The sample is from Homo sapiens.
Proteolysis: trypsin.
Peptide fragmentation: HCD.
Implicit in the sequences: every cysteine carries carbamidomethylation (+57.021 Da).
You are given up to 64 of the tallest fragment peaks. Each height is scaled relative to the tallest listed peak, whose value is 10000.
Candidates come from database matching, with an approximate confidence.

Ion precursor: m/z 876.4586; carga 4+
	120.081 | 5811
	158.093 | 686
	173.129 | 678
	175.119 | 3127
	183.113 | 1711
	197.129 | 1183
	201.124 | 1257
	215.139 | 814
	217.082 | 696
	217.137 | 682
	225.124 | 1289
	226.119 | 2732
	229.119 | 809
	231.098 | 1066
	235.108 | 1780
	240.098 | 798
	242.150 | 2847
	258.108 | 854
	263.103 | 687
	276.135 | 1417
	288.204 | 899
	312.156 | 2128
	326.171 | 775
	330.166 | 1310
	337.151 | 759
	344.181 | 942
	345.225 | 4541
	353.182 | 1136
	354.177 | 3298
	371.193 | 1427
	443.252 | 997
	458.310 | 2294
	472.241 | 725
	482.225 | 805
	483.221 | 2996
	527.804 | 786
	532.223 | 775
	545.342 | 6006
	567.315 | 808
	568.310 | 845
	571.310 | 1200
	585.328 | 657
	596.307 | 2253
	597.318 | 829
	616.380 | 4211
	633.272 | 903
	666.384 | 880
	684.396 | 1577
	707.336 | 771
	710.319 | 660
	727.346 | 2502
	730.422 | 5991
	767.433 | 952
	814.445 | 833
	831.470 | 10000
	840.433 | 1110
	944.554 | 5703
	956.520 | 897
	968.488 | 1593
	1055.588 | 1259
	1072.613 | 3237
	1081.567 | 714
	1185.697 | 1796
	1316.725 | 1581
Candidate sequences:
1) VTELQLTSSELDFQPQQELMLQITNASLGLR - firm, 99%
PTMs: none
Formula: C152H252N40O52S
Theoretical neutral mass: 3501.8025 Da
Explained intensity: 87%
Backbone bonds with an ion: 17 of 30
Species: Homo sapiens
Precursor neutral mass: 3501.805 Da
Order taken from the database: V1-T2, T7-Q14, P15-M20
Fragment assignments: [(120.081, "imm F"), (158.093, "y1-NH3+"), (173.129, "a2+"), (175.119, "y1+"), (183.113, "b2-H2O+"), (197.129, "int. LT-H2O"), (201.124, "b2+"), (215.139, "int. LT"), (217.082, "int. SE"), (226.119, "int. QP"), (229.119, "int. LD"), (231.098, "int. TE"), (235.108, "int. DF-CO"), (240.098, "int. QE-H2O"), (242.150, "int. LQ"), (258.108, "int. QE"), (263.103, "int. DF"), (276.135, "int. FQ"), (288.204, "y2+"), (312.156, "b3-H2O+"), (326.171, "int. TEL-H2O"), (330.166, "b3+"), (344.181, "int. TEL"), (345.225, "y3+"), (353.182, "int. ELQ-H2O"), (354.177, "int. QPQ"), (371.193, "int. ELQ"), (443.252, "b4+"), (458.310, "y4+"), (472.241, "int. TELQ"), (483.221, "int. PQQE"), (527.804, "y10-H2O++"), (545.342, "y5+"), (571.310, "b5+"), (596.307, "int. PQQEL"), (616.380, "y6+"), (666.384, "b6-H2O+"), (684.396, "b6+"), (727.346, "int. PQQELM"), (730.422, "y7+"), (767.433, "b7-H2O+"), (814.445, "y8-NH3+"), (831.470, "y8+"), (944.554, "y9+"), (956.520, "y17++"), (1055.588, "y10-NH3+"), (1072.613, "y10+"), (1185.697, "y11+")]